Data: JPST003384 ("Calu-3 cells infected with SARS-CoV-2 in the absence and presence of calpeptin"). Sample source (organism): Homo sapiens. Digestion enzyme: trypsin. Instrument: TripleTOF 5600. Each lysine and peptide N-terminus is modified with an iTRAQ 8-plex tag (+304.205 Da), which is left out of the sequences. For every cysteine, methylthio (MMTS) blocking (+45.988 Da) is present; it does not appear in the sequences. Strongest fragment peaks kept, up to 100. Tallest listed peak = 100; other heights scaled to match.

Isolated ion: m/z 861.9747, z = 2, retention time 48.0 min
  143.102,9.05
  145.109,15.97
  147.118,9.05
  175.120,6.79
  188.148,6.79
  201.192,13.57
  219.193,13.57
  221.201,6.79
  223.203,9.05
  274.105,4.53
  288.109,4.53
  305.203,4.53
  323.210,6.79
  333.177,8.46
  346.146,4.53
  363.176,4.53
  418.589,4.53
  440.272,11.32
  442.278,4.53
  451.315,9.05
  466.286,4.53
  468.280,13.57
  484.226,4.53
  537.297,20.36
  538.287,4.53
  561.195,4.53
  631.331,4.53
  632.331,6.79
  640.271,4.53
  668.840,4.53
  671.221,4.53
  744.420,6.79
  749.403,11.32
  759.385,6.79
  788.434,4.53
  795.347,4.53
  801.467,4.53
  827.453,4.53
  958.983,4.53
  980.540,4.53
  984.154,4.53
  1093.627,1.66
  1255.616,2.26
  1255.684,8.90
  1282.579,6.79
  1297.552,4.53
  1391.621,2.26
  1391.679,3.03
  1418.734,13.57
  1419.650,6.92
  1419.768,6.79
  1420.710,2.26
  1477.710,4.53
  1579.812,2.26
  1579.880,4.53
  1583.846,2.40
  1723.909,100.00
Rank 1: YYITIIDAPGHR [90%]
Chemical formula: C73[13C]7H123N20[15N]O21
Theoretical neutral mass: 1721.9408 Da
Error: -3.4 ppm
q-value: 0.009
Source protein: Elongation factor 1-alpha 2 (EEF1A2, Q05639)
Residues: 85-96
Taxon: Homo sapiens
Observed mass: 1721.935 Da
Annotated peaks: 537.30 y5, 468.28 b1, 1255.68 y11, 175.12 y1, 744.42 b3, 631.33 b2, 827.45 b4-H2O